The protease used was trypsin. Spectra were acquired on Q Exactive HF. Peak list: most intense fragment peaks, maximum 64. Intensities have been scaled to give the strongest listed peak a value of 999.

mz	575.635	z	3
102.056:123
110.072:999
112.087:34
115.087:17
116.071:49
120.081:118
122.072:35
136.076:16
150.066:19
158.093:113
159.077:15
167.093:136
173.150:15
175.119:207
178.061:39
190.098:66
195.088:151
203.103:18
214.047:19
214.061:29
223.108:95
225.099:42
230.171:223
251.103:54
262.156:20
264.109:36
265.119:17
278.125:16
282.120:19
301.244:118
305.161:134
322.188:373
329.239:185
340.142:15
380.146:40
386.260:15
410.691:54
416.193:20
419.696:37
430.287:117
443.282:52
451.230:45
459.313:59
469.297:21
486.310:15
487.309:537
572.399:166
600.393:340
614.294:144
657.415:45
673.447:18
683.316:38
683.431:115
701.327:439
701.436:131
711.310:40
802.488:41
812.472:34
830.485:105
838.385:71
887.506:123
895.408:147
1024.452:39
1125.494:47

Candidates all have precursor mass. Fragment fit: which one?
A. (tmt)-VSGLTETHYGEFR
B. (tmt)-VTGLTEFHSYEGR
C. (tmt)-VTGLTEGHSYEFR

Best fit: C
Number of matched b and y ions: 4 for A, 10 for B and 17 for C.

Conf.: 0.99
Peak assignments: 102.056: imm. E; 110.072: imm. H; 112.087: imm. R-NH3; 120.081: imm. F; 136.076: imm. Y; 158.093: y1-NH3; 159.077: int. TG; 167.093: int. GH-CO; 175.119: y1; 195.088: int. GH; 223.108: int. SY-CO; 225.099: int. HS; 230.171: intact tag; 251.103: int. SY; 264.109: int. GHS-H2O; 282.120: int. GHS; 301.244: a1; 305.161: y2-NH3; 322.188: y2; 329.239: b1; 380.146: int. SYE; 410.691: y6-H2O 2+; 419.696: y6 2+; 430.287: b2; 451.230: y3; 459.313: a3; 469.297: b3-H2O; 487.309: b3; 572.399: a4; 600.393: b4; 614.294: y4; 673.447: a5; 683.316: y5-H2O; 683.431: b5-H2O; 701.327: y5; 701.436: b5; 802.488: a6; 812.472: b6-H2O; 830.485: b6; 838.385: y6; 887.506: b7; 895.408: y7; 1024.452: y8; 1125.494: y9